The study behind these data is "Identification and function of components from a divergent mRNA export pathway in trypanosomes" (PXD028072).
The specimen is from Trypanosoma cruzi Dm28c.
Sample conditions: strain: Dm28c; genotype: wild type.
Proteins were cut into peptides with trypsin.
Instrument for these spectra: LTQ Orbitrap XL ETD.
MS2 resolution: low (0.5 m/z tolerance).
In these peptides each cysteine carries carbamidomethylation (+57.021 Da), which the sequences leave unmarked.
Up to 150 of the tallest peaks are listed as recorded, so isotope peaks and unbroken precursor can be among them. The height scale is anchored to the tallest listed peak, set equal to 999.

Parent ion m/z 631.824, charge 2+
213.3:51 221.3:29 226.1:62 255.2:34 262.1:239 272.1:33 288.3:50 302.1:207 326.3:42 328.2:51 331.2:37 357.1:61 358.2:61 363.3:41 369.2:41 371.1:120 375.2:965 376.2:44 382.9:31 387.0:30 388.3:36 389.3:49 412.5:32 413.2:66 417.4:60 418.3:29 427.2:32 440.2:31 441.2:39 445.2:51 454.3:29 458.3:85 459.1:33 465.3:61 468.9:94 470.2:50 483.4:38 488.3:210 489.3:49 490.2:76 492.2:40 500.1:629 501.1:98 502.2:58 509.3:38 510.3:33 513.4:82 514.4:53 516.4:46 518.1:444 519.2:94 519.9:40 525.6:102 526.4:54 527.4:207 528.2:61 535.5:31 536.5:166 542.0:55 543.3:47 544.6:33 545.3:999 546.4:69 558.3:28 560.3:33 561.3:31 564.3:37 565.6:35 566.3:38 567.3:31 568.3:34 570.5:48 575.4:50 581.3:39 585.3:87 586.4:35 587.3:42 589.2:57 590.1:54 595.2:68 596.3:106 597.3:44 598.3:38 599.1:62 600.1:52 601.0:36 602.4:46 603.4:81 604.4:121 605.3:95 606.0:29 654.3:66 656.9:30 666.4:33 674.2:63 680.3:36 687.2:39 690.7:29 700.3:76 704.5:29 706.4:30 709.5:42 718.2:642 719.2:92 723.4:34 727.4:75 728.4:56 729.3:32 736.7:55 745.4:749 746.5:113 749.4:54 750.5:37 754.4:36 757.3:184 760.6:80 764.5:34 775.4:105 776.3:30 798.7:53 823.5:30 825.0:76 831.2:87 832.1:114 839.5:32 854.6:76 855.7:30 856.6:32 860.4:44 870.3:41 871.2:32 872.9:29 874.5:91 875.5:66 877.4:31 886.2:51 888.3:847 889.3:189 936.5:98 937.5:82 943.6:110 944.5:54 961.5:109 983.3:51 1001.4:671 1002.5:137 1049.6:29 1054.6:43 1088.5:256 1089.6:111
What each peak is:
262.1  y2
302.1  b2
371.1  b3-H2O
375.2  y3
376.2  y3 iso1
488.3  y4
489.3  y4 iso1
490.2  a4
500.1  b4-H2O
518.1  b4
519.2  b4 iso1
545.3  y5
546.4  y5 iso1
700.3  b6-H2O
718.2  b6
719.2  b6 iso1
727.4  y7-H2O
745.4  y7
746.5  y7 iso1
757.3  b7-H2O
775.4  b7
776.3  b7 iso1
874.5  y8
875.5  y8 iso1
888.3  b8
889.3  b8 iso1
961.5  y9
1001.4  b9
1002.5  b9 iso1
1088.5  b10
1089.6  y10
Proposed sequence: [+42.0106]-MQSELSGILSR
How sure: firm
Molecular formula: C52H91N15O19S
Calculated monoisotopic mass: 1261.6336 Da
Matched intensity: 58%
Bond coverage: 9 of 10
Protein: Aminotransferase class IV (TCDM_04704, V5B0F3)
Taxon: Trypanosoma cruzi
Observed mass: 1261.633 Da